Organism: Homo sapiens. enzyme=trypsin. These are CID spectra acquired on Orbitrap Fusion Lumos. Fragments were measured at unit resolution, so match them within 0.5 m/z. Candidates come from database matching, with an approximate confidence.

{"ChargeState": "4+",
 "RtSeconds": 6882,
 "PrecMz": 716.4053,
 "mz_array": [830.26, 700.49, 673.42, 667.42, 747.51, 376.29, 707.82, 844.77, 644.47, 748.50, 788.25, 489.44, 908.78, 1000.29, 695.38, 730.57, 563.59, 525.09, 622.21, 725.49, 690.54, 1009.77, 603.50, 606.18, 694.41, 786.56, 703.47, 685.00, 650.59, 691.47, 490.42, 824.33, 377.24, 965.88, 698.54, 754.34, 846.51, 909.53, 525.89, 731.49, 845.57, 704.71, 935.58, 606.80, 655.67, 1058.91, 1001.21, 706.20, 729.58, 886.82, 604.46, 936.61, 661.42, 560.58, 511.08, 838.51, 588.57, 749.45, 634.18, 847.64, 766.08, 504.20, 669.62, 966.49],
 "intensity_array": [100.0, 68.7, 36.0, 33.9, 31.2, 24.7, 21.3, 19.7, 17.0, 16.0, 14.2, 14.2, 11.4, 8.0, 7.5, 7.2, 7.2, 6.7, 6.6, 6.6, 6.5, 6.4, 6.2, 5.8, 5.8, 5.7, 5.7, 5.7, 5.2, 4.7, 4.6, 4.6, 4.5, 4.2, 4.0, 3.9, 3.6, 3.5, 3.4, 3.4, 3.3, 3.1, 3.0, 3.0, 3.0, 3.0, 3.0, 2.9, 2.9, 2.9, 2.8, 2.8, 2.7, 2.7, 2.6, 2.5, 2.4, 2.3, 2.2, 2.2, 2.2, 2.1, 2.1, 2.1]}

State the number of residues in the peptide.
Its length is 21 residues.

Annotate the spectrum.
376.29 -> y1, 489.44 -> y2, 603.50 -> y3, 690.54 -> y4, 747.51 -> y5, 846.51 -> y6, 700.49 -> b2, 788.25 -> b11^2, 844.77 -> b12^2, 908.78 -> b13^2, 673.42 -> y4-NH3, 377.24 -> y1+i, 490.42 -> y2+i, 604.46 -> y3+i, 748.50 -> y5+i, 847.64 -> y6+i

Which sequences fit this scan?
(tmt)-K(tmt)LPTSASVGC(cam)DIQNSVGSNIK(tmt)
Confidence: 99%
Not ruled out: none

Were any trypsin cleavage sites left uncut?
1 skipped, after K1.

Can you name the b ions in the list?
b2, b11, b12 and b13.